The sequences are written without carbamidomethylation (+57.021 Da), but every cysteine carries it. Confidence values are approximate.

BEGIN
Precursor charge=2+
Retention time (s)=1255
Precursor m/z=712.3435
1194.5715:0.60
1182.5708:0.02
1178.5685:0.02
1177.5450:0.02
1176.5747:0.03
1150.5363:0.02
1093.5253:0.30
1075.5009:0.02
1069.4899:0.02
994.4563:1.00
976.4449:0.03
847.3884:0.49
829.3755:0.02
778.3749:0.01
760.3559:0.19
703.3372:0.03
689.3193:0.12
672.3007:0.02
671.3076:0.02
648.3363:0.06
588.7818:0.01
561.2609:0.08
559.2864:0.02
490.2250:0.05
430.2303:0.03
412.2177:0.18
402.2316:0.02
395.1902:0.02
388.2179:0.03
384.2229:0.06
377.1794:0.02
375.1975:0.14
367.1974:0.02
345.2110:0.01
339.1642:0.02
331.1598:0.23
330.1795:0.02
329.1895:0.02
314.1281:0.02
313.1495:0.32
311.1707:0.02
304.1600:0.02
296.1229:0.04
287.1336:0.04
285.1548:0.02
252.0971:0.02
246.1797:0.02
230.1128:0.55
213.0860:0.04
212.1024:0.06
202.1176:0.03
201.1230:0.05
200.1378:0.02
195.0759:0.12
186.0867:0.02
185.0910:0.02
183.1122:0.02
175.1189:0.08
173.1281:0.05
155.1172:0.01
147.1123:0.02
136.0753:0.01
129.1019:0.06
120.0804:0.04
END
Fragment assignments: 175.1189 y1 +R; 304.1600 y2 +E; 375.1975 y3 +A; 490.2250 y4 +D; 561.2609 y5 +A; 689.3193 y6 +Q; 760.3559 y7 +A; 847.3884 y8 +S; 994.4563 y9 +F; 1093.5253 y10 +V; 1194.5715 y11 +T; 230.1128 b2 +TQ; 331.1598 b3 +T; 430.2303 b4 +V; 287.1336 y2-NH3; 671.3076 y6-H2O; 829.3755 y8-H2O; 976.4449 y9-H2O; 1177.5450 y11-NH3; 588.7818 y11-H2O 2+; 212.1024 b2-H2O; 213.0860 b2-NH3; 313.1495 b3-H2O; 412.2177 b4-H2O; 559.2864 b5-H2O; 202.1176 a2; 402.2316 a4; 703.3372 precursor-H2O 2+; 173.1281 internal-TV-CO; 183.1122 internal-TV-H2O; 201.1230 internal-TV; 120.0804 Imm-F
Peptide candidates: {"TQTVFSAQADAER": 0.99}
Modified residues: none
Precursor error: -1.0 ppm
Intensity explained: 85%
Bond coverage: 11 of 12

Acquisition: Digest: trypsin. The peptide ions were fragmented by HCD.